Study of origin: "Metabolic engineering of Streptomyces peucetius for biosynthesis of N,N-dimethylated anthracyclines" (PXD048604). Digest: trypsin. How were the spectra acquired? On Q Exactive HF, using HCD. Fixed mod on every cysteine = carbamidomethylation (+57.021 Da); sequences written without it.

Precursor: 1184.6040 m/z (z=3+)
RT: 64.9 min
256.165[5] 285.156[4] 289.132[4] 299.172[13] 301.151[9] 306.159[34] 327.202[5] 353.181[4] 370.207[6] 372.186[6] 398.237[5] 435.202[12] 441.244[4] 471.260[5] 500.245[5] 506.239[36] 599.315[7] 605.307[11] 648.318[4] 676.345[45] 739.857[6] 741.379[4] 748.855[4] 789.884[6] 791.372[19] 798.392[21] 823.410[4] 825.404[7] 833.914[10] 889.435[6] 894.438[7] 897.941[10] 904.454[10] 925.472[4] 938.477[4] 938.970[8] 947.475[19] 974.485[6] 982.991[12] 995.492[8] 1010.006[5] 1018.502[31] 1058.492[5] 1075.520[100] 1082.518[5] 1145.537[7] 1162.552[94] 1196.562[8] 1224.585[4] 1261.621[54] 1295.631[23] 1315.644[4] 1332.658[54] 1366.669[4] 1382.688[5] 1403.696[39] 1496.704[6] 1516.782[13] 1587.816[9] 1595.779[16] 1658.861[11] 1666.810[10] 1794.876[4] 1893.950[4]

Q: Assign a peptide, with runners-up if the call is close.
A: AATNLQSHATSNVSNVAQVAALAAVSGNLDAVAEMR, probability 0.99

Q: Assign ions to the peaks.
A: {"256.165": "int(AAL)", "285.156": "int(NVA)", "289.132": "y2-NH3", "299.172": "int(VAQ)", "301.151": "int(SNV)", "306.159": "y2", "327.202": "int(AALA)", "370.207": "int(AQVA)", "372.186": "int(SNVA)", "398.237": "int(VAQV)", "435.202": "y3", "471.260": "b5", "506.239": "y4", "599.315": "b6", "605.307": "y5", "648.318": "b13^2+", "676.345": "y6", "739.857": "b15-H2O^2+", "748.855": "b15^2+", "789.884": "b16-NH3^2+", "791.372": "y7", "798.392": "b16^2+", "823.410": "b8", "825.404": "b17-NH3^2+", "833.914": "b17^2+", "889.435": "b18-NH3^2+", "894.438": "b9", "897.941": "b18^2+", "904.454": "y8", "938.477": "b19-H2O^2+", "938.970": "b19-NH3^2+", "947.475": "b19^2+", "974.485": "b20-NH3^2+", "982.991": "b20^2+", "995.492": "b10", "1010.006": "b21-NH3^2+", "1018.502": "y9", "1058.492": "y10-NH3", "1075.520": "y10", "1082.518": "b11", "1145.537": "y11-NH3", "1162.552": "y11", "1196.562": "b12", "1261.621": "y12", "1295.631": "b13", "1315.644": "y13-NH3", "1332.658": "y13", "1403.696": "y14", "1496.704": "b15", "1516.782": "y15", "1587.816": "y16", "1595.779": "b16", "1658.861": "y17", "1666.810": "b17", "1794.876": "b18", "1893.950": "b19"}

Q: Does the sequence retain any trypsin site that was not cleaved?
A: No.

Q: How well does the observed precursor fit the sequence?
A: m/z (calc) = 1184.6005; error = +2.9 ppm.

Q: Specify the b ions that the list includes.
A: b5, b6, b8, b9, b10, b11, b12, b13, b15, b16, b17, b18, b19 and b20.

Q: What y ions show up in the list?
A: y2, y3, y4, y5, y6, y7, y8, y9, y10, y11, y12, y13, y14, y15, y16 and y17.